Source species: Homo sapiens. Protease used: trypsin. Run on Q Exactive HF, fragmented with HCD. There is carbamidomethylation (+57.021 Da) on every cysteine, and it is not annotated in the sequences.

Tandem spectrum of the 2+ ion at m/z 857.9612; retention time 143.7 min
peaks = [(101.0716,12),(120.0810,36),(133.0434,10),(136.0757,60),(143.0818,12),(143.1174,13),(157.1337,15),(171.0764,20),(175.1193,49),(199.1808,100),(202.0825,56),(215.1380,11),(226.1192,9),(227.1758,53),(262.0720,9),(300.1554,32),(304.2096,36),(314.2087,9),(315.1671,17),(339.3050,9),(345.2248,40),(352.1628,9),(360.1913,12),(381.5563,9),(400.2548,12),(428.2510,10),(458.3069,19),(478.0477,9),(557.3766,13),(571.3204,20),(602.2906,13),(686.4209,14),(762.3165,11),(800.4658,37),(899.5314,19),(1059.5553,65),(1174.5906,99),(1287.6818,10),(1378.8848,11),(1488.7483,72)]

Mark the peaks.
[(133.04, "imm C(cam)"), (175.12, "y1"), (199.18, "a2"), (202.08, "int SN"), (227.18, "b2"), (314.21, "b3"), (315.17, "int ISN"), (345.22, "y3"), (400.25, "a4"), (428.25, "b4"), (458.31, "y4"), (557.38, "y5"), (686.42, "y6"), (800.47, "y7"), (899.53, "y8"), (1059.56, "y9"), (1174.59, "y10"), (1287.68, "y11"), (1488.75, "y13")]

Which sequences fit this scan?
  IISNLDCVNEVIGIR: 99%

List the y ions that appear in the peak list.
y1, y3, y4, y5, y6, y7, y8, y9, y10, y11 and y13.

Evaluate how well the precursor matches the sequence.
Taking 857.9615 as the calculated m/z, the error equals -0.3 ppm.

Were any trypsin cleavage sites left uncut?
No.